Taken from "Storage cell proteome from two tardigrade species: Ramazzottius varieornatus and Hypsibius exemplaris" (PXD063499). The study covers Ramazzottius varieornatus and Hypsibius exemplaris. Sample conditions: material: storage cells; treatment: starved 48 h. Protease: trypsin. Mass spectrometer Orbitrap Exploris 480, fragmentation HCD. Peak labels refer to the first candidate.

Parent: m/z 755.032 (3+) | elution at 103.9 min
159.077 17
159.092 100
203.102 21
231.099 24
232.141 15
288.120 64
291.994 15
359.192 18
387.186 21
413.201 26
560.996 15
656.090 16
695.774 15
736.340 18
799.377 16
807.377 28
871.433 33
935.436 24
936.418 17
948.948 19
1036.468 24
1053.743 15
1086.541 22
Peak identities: b3 (288.120), y9-CH4SO (871.433), y7 (807.377), y10 (1036.468), y9 (935.436), b2 (231.099), a2 (203.102), b4 (387.186), a4 (359.192), y6 (736.340), int(TG) (159.077), b8 (799.377), y2 (232.141)
Peptide call: TEGVPVTDVSEITGAAEM[Oxidation]LDGR
Estimated probability: 0.90
Modifications: oxidation on M18; Elemental formula: C93H155N25O38S; Cleavages seen: 9 of 21; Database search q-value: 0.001; Protein match: Bifunctional purine biosynthesis protein ATIC (BV898_04628, A0A1W0X1R4); Position in protein: 97-118; Precursor neutral mass: 2262.074 Da